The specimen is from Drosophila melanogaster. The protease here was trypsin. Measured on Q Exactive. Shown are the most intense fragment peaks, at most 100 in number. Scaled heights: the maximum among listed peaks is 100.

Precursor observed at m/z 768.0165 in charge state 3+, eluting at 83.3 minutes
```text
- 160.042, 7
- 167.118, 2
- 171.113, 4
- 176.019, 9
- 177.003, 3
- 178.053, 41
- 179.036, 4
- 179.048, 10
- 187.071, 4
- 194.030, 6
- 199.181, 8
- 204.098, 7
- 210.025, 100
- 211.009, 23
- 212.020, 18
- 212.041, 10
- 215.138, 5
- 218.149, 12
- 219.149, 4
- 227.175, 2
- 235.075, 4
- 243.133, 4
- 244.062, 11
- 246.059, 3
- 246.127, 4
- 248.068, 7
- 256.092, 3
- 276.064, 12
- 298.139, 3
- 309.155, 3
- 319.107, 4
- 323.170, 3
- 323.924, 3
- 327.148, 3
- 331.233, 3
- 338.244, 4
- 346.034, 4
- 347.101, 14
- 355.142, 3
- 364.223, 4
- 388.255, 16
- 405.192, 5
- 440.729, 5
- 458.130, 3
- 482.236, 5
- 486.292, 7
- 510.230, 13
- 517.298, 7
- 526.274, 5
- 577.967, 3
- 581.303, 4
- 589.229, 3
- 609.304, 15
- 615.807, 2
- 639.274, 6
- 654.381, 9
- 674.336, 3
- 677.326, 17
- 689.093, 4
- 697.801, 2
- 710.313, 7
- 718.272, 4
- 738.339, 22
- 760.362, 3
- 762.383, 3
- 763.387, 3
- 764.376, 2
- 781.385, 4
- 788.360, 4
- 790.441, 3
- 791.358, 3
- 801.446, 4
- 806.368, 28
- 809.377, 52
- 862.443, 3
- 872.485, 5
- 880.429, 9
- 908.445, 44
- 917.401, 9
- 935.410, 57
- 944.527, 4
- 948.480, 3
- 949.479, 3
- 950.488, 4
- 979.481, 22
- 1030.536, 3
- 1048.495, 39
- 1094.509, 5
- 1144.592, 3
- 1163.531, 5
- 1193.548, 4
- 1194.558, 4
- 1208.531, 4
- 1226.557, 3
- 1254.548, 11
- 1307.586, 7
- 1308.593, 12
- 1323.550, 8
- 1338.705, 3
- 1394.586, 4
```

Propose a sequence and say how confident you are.
VADSHVEAVAN(+0.98)C(+57.02)IEEC(+57.02)EGLAK - 0.99

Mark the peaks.
b2	171.113
int(AD)	187.071
int(IE-28)	215.138
y2	218.149
y2 isotope	219.149
int(IE)	243.133
int(N(+0.98)C(+57.02)-28)	248.068
int(N(+0.98)C(+57.02))	276.064
y3	331.233
int(AN(+0.98)C(+57.02))	347.101
y4	388.255
b8^2	405.192
a5	482.236
b5	510.230
y5	517.298
a6	581.303
b6	609.304
y6	677.326
y12^2	697.801
b7	738.339
a8	781.385
y7-18	788.360
y7	806.368
b8	809.377
b9	908.445
y8-18	917.401
y8	935.410
b10	979.481
y9	1048.495
b11	1094.509
y10	1208.531
b12	1254.548
y11	1323.550
y12	1394.586